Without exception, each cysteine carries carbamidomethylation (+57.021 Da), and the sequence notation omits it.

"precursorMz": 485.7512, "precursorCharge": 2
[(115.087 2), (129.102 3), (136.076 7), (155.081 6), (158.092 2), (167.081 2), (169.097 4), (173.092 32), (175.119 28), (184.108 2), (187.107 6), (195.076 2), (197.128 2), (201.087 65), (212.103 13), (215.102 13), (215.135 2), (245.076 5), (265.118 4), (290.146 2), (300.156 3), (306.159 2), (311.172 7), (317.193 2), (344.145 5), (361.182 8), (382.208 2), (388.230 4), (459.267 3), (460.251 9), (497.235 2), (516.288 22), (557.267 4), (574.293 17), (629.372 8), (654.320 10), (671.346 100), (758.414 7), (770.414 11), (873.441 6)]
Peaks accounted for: 671.346 is y(6), 201.087 is b(2), 173.092 is a(2), 175.119 is y(1), 574.293 is y(5), 212.103 is int(PN), 770.414 is y(7), 654.320 is y(6)-NH3, 460.251 is y(4), 361.182 is y(3), 311.172 is int(VPN), 557.267 is y(5)-NH3, 300.156 is b(3), 158.092 is y(1)-NH3, 290.146 is y(2), 382.208 is int(PNVA), 197.128 is int(VP), 497.235 is int(PNVAD), 184.108 is int(PN-CO)
Top hit: AEVPNVADR [high, 99%]
Molecular formula: C40H67N13O15; Calculated monoisotopic mass: 969.4880 Da; Precursor error: -0.1 ppm; Cleavages seen: 7 of 8

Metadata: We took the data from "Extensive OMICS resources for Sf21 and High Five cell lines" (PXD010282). Organisms in this study: Spodoptera frugiperda and Trichoplusia ni. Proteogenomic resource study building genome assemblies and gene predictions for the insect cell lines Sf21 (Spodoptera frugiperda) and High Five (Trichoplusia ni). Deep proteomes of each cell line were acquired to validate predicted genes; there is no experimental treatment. Experimental condition: strain: Sf21; material: cells; extract: tryptic peptides, high pH reversed-phase prefractionated; method: MaxQuant Andromeda peak list, HCD FTMS. The proteins underwent trypsin digestion. Note that fragments of known charge are reported as if singly charged.